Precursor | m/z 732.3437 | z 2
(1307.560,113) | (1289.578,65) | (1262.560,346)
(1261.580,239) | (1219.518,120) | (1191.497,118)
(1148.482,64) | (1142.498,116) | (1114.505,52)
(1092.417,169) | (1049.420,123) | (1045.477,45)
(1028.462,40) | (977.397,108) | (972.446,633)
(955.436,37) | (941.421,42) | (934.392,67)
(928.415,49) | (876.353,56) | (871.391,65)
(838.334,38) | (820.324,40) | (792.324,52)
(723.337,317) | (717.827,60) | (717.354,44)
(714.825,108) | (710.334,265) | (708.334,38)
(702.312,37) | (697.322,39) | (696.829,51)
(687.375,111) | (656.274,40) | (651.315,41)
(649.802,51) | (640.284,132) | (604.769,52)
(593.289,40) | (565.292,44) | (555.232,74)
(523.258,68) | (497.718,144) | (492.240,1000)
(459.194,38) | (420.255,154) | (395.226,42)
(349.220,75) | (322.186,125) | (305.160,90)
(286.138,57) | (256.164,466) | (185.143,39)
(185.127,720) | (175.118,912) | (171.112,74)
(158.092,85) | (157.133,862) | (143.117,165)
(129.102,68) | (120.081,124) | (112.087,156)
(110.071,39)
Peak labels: b(5) at 492.240, y(1) at 175.118, a(2) at 157.133, b(2) at 185.127, y(8) at 972.446, b(3) at 256.164, p-H2O++ at 723.337, a(12) at 1261.580, y(9)-NH3 at 1092.417, int(AV-CO) at 143.117, immonium R-NH3 at 112.087, y(11)++ at 640.284, y(2) at 322.186, immonium F at 120.081, y(10)-NH3 at 1191.497, b(11) at 1142.498, y(2)-NH3 at 305.160, y(1)-NH3 at 158.092, int(AV) at 171.112, y(9)++ at 555.232, y(4) at 523.258, y(7) at 871.391, b(12) at 1289.578, a(11) at 1114.505, y(10)++ at 604.769, y(12)++ at 696.829, a(6) at 565.292, b(9) at 941.421, y(5) at 651.315, b(10) at 1028.462, b(6) at 593.289, y(8)-NH3 at 955.436
Shortlist:
#1 AIAVDTGYQSNFR plus a sodium ion in place of a proton (+21.982 Da), site not determined - fairly confident, 90%
Neutral mass: 1462.673 Da

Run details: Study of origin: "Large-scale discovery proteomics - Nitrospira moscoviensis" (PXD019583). Sample species: Nitrospira moscoviensis. Experimental condition: run type: fraction series; strain: M-1; genome: NZ_CP011801.1; material: cells; medium: NOB mineral salts medium with nitrite; setting: membrane bioreactor, steady state; extract: soluble protein fraction, high pH reversed-phase fractionated; fraction: high pH fraction 3. Digestion of the proteins employed trypsin. Acquisition instrument: Q Exactive.